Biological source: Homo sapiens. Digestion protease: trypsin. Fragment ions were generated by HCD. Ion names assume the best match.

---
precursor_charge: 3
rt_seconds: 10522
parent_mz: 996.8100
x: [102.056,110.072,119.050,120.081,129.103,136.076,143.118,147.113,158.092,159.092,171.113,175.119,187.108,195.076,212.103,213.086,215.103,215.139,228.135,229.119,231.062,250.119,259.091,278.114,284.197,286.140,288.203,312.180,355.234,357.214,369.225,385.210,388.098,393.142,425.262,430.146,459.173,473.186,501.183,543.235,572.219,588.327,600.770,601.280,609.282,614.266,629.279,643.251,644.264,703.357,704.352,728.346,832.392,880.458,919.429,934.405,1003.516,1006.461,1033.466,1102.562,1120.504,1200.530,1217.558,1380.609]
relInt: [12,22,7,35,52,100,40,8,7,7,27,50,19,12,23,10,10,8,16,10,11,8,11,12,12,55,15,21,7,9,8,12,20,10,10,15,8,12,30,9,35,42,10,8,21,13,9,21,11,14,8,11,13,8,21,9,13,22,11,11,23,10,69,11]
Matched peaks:
* 102.056 = imm E
* 110.072 = imm H
* 120.081 = imm F
* 136.076 = imm Y
* 143.118 = a2
* 158.092 = y1-NH3
* 171.113 = b2
* 175.119 = y1
* 187.108 = int(DV-CO)
* 212.103 = int(PN)
* 215.103 = int(DV)
* 228.135 = int(IN)
* 229.119 = int(LD)
* 250.119 = int(NY-CO)
* 278.114 = int(NY)
* 286.140 = b3
* 312.180 = y2
* 357.214 = a4
* 385.210 = b4
* 393.142 = int(NYD)
* 425.262 = y3
* 459.173 = int(DVED)
* 588.327 = y4
* 600.770 = y10-NH3^2+
* 601.280 = a6
* 609.282 = y10^2+
* 629.279 = b6
* 703.357 = y5
* 728.346 = b7
* 832.392 = y6
* 919.429 = y7
* 1003.516 = b9
* 1006.461 = y8
* 1120.504 = y9
* 1217.558 = y10
* 1380.609 = y11
Ranking:
  GLDVEDVKFVINYDYPNSSEDYIHR via the M+1 peak (confidence 90%)
Protein's organism: Homo sapiens | Observed mass: 2987.408 Da (M+1 peak) | Residues whose order the peaks leave open: G1-L2, E5-D6, K8-F9, V10-D14